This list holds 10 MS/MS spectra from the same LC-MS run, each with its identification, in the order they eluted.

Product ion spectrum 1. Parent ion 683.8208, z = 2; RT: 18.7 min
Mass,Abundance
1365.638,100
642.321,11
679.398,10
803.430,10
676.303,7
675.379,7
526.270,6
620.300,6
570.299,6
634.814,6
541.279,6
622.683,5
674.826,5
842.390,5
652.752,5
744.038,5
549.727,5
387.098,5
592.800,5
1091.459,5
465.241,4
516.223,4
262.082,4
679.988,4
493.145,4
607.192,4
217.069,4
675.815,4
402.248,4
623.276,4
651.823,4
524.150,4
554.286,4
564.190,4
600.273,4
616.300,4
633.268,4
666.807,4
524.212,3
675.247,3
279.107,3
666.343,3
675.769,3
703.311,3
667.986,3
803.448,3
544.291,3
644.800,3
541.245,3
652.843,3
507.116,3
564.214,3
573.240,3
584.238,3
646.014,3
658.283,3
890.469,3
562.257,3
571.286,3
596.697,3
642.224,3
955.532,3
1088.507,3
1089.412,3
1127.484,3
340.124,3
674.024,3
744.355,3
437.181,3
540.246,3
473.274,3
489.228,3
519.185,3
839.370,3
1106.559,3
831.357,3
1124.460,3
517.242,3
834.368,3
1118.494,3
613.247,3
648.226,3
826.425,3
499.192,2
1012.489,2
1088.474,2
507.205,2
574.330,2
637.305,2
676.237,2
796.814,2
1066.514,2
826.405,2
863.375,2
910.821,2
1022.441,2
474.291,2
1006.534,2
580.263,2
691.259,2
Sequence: M[Oxidation]NTNSGATTAQVR
Assignment confidence: good
Modifications: oxidation on M1; Chemical formula: C52H91N19O22S; Monoisotopic mass: 1365.6307 Da; Species: Chryseobacterium nematophagum; Residues the ladder does not order: M1-N2, T3-N4, G6-A7, Q11-R13
Fragment annotation:
  803.430 y8
  675.379 y6
  674.826 parent-H2O^2
  262.082 b2
  402.248 y3
  651.823 parent-CH4SO^2
  675.247 b7-NH3
  564.214 b5
  890.469 y9
  473.274 y4
  574.330 y5

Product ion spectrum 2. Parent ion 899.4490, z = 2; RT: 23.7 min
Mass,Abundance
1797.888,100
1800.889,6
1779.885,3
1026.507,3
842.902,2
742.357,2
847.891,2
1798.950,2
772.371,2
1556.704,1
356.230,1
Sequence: LKNTDAEGNITETTYK
Assignment confidence: good
Modifications: none; Chemical formula: C76H124N20O30; Monoisotopic mass: 1796.8792 Da; Residues the ladder does not order: T4-E7, G8-I10, T11-K16
Fragment annotation:
  1797.888 parent
  1026.507 y9
  842.902 y15^2
  742.357 y6
  772.371 b7
  1556.704 y14
  356.230 b3

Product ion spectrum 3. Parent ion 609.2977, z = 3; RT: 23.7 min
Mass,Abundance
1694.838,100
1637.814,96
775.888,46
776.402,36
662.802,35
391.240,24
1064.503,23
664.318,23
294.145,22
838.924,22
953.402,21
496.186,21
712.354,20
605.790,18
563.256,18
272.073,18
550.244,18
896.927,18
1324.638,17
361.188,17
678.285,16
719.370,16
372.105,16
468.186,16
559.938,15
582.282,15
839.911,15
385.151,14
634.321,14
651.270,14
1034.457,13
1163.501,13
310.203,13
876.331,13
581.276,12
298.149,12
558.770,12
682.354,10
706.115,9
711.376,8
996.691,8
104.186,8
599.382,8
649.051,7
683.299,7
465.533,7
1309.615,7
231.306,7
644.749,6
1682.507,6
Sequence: MGSLINENREDYEKK
Assignment confidence: good
Modifications: none; Chemical formula: C76H124N22O28S; Monoisotopic mass: 1824.8676 Da; Species: Chryseobacterium nematophagum; Residues the ladder does not order: E7-E10, D11-K15
Fragment annotation:
  1694.838 y14
  1637.814 y13
  775.888 y12^2
  662.802 y10^2
  1064.503 y8-NH3
  664.318 y5-H2O
  838.924 y14-H2O^2
  605.790 y9^2
  1324.638 y10
  682.354 y5

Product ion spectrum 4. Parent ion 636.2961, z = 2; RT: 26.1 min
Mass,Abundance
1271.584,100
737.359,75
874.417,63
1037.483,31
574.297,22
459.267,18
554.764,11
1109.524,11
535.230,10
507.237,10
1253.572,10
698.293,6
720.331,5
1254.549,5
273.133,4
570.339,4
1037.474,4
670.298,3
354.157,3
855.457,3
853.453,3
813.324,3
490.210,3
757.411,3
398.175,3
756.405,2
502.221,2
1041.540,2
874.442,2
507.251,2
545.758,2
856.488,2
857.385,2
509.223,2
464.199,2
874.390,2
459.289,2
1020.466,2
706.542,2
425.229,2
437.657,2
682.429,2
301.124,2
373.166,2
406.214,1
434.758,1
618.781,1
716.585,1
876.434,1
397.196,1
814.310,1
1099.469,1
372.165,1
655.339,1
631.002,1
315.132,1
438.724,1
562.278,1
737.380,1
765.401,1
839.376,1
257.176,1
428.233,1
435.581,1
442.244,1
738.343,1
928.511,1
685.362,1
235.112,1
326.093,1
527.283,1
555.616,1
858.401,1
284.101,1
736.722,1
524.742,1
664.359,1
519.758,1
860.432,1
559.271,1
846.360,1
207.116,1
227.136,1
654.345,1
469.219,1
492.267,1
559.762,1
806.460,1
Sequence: YAYHYDGLNR
Assignment confidence: firm
Modifications: none; Chemical formula: C58H78N16O17; Monoisotopic mass: 1270.5731 Da; Residues the ladder does not order: G7-R10
Fragment annotation:
  1271.584 parent
  737.359 y6
  874.417 y7
  1037.483 y8
  574.297 y5
  459.267 y4
  554.764 y9^2
  535.230 b4
  507.237 a4
  698.293 b5
  720.331 y6-NH3
  670.298 a5
  813.324 b6
  398.175 b3
  545.758 y9-H2O^2
  857.385 y7-NH3
  1020.466 y8-NH3
  372.165 internal AYH
  442.244 y4-NH3
  235.112 b2
  207.116 a2

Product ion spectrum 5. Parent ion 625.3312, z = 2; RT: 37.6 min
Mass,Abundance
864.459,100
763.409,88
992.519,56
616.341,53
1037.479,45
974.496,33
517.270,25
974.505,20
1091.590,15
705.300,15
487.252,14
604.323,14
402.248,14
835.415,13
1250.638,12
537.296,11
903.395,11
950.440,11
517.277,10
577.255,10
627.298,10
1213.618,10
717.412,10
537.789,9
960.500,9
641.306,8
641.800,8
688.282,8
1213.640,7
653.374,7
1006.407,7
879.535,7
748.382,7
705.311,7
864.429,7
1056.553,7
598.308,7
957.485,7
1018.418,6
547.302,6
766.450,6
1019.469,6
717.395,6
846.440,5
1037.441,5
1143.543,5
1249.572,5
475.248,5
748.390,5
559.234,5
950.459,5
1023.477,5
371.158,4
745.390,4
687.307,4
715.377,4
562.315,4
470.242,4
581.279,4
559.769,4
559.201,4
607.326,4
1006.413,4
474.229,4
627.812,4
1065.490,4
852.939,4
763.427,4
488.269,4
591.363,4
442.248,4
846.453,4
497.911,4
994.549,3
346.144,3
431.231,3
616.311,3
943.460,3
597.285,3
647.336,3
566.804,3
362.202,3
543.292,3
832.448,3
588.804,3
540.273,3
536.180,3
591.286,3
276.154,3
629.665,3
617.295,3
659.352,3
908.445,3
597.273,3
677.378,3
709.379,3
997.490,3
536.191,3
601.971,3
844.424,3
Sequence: GTVQTFVDLNR
Assignment confidence: firm
Modifications: none; Chemical formula: C54H88N16O18; Monoisotopic mass: 1248.6463 Da; Residues the ladder does not order: G1-T2, L9-R11
Fragment annotation:
  864.459 y7
  763.409 y6
  992.519 y8
  616.341 y5
  517.270 y4
  974.505 y8-H2O
  1091.590 y9
  487.252 b5
  402.248 y3
  537.296 y9-H2O^2
  537.789 y9-NH3^2
  715.377 b7-H2O
  846.453 y7-H2O
  616.311 b6-H2O
  617.295 b6-NH3

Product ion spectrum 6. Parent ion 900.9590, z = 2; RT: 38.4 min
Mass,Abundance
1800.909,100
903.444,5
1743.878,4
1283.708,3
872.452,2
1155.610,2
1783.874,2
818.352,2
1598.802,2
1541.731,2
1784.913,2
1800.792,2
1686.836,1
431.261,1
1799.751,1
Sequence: TTAEDKGDYYLLNGIK
Assignment confidence: good
Modifications: none; Chemical formula: C80H125N19O28; Monoisotopic mass: 1799.8941 Da; Residues the ladder does not order: A3-D5, G7-D8, Y9-L12, N13-G14, I15-K16
Fragment annotation:
  1800.909 parent
  1283.708 y11
  1155.610 y10
  818.352 b8
  1598.802 y14
  1541.731 b14
  431.261 y4

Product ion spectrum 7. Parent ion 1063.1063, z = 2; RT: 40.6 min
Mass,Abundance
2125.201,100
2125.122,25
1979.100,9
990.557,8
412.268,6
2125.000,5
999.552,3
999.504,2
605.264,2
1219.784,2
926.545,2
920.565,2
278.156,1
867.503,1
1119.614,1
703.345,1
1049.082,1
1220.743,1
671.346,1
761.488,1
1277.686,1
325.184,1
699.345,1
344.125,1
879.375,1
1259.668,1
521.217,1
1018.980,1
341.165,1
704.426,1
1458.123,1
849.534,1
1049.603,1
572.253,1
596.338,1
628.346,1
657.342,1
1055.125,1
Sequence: IYDESGKLVLSAPLNIHKK
Assignment confidence: good
Modifications: none; Chemical formula: C97H161N25O28; Monoisotopic mass: 2124.1943 Da; Species: Chryseobacterium nematophagum; Residues the ladder does not order: I1-D3, S5-S11, P13-I16, H17-K18
Fragment annotation:
  2125.201 parent
  1979.100 b18
  990.557 y9-NH3
  412.268 y3
  920.565 y8
  867.503 y16^2
  1259.668 b12-NH3
  521.217 b4
  849.534 y7

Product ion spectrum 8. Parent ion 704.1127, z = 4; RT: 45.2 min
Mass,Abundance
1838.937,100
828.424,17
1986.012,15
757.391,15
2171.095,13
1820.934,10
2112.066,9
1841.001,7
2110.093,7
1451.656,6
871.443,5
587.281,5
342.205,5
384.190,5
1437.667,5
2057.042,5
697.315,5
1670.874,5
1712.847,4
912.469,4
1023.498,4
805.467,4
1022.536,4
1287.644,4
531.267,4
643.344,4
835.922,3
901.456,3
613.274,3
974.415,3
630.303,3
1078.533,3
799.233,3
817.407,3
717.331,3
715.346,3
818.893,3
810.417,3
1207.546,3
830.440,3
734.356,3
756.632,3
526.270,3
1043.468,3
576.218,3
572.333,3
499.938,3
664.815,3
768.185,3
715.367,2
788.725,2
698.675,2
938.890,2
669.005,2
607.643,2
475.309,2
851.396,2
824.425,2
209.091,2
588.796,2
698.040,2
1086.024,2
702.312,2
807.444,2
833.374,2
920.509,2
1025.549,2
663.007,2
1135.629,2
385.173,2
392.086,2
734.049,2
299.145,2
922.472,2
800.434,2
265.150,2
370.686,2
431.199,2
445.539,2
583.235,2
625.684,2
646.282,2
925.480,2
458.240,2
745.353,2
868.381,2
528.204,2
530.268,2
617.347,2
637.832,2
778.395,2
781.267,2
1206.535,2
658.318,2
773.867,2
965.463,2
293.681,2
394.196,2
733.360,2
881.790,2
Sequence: LVEMGINAFPADEYKITDTTESIKK
Assignment confidence: good
Modifications: none; Chemical formula: C125H201N29O42S; Monoisotopic mass: 2812.4205 Da; Species: Chryseobacterium nematophagum; Residues the ladder does not order: L1-E3, M4-G5, D12-K15, T17-K25
Fragment annotation:
  1838.937 y16
  828.424 b8
  1986.012 y17
  757.391 b7
  2171.095 y19
  1820.934 y16-H2O
  871.443 y15^2
  342.205 b3
  2057.042 y18
  1670.874 y14
  1022.536 y9
  643.344 b6
  835.922 y14^2
  810.417 b8-H2O
  1135.629 y10
  800.434 a8
  431.199 internal EMGI
  530.268 b5
  293.681 y5-H2O^2

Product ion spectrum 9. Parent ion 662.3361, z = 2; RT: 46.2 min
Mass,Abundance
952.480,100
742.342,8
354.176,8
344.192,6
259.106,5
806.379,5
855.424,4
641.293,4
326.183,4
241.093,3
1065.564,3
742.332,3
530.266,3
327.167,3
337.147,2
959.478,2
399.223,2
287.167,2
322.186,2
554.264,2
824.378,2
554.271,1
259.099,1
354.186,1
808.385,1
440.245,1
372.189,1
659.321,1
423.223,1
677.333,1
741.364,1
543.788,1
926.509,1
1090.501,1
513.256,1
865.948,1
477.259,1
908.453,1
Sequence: GGGSIPITSMFEK
Assignment confidence: firm
Modifications: none; Chemical formula: C58H94N14O19S; Monoisotopic mass: 1322.6540 Da; Residues the ladder does not order: G1-S4, F11-K13
Fragment annotation:
  952.480 y8
  742.342 y6
  354.176 b5-H2O
  344.192 a5
  259.106 b4
  855.424 y7
  641.293 y5
  241.093 b4-H2O
  1065.564 y9
  530.266 internal PITSM
  399.223 internal PITS
  554.264 y4
  372.189 b5
  423.223 y3
  677.333 internal PITSMF

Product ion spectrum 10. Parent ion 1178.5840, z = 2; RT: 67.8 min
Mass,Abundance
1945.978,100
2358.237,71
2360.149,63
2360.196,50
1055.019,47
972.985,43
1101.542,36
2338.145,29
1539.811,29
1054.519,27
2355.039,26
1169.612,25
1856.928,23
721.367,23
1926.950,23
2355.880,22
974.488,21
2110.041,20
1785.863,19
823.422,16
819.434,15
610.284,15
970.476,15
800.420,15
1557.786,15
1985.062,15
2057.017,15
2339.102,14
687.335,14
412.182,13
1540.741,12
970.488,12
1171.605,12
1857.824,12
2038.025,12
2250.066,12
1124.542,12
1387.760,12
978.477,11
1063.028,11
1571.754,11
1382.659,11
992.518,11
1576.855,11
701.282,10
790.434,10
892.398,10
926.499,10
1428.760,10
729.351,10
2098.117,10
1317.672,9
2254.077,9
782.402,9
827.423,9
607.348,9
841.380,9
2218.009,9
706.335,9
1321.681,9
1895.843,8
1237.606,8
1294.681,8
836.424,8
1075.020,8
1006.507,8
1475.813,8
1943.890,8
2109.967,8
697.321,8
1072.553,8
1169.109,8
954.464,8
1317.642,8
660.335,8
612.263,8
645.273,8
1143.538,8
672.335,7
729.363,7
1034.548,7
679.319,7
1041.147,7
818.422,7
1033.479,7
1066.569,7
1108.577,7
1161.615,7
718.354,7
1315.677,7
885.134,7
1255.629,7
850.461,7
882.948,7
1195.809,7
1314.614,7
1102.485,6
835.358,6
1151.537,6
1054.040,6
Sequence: TFYPTSGSSLTLMFTDFALEK
Assignment confidence: firm
Modifications: none; Chemical formula: C109H162N22O34S; Monoisotopic mass: 2355.1345 Da; Residues the ladder does not order: T1-F2, P4-T5, G7-S8, T11-L12, T15-D16, F17-K21
Fragment annotation:
  1055.019 y19^2+i
  972.985 y18^2
  1101.542 y9
  1054.519 y19^2
  1926.950 y18-H2O
  823.422 y7
  610.284 b5
  412.182 b3
  970.488 y8
  1124.542 b11-H2O
  1428.760 y12
  607.348 y5
  841.380 b8
  1237.606 b12-H2O
  697.321 b6
  679.319 b6-H2O
  1315.677 y11
  1255.629 b12

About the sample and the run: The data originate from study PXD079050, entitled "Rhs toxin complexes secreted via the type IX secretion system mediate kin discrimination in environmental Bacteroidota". In terms of species, the sample is from Chryseobacterium nematophagum. The study asks how Rhs toxin complexes (RtnA, RtnB, RtnC) of Chryseobacterium nematophagum are secreted and whether secretion depends on the type IX secretion system. Culture supernatant proteins (secretomes) from wild type and a T9SS mutant were compared by label-free proteomics, three replicates each. Experimental condition: material: culture supernatant (secreted proteins); genotype: wild type; time: overnight culture; extract: TCA precipitation. Proteins were digested with trypsin. Acquired on timsTOF HT.